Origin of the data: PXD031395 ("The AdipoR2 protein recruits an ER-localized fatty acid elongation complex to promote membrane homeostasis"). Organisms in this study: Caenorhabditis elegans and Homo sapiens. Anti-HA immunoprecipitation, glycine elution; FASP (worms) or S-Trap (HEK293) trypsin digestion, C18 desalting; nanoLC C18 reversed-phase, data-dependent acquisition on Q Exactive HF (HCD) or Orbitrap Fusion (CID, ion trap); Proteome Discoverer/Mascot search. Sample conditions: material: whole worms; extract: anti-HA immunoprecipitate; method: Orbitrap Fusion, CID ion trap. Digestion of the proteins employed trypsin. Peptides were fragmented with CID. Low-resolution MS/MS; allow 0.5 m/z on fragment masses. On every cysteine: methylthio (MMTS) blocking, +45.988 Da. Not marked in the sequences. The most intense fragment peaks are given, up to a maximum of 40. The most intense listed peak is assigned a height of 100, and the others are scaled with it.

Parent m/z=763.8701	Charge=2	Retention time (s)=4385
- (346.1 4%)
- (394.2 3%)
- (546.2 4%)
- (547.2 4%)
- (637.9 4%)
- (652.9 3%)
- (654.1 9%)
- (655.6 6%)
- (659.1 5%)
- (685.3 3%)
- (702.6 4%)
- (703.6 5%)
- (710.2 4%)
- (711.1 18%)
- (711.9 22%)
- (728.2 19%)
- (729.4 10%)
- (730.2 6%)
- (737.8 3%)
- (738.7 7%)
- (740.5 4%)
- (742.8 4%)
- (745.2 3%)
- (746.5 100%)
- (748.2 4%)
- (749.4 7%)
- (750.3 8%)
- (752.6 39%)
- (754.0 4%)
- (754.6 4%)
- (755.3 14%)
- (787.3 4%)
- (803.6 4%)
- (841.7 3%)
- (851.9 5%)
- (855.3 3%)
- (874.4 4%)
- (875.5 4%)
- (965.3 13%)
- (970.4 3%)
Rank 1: YCVQLSQIQAQIS
Certainty: favoured
Observed mass: 1525.726 Da
Fragment ions: 546.2 [y5] | 787.3 [y7] | 874.4 [y8] | 394.2 [b3-H2O]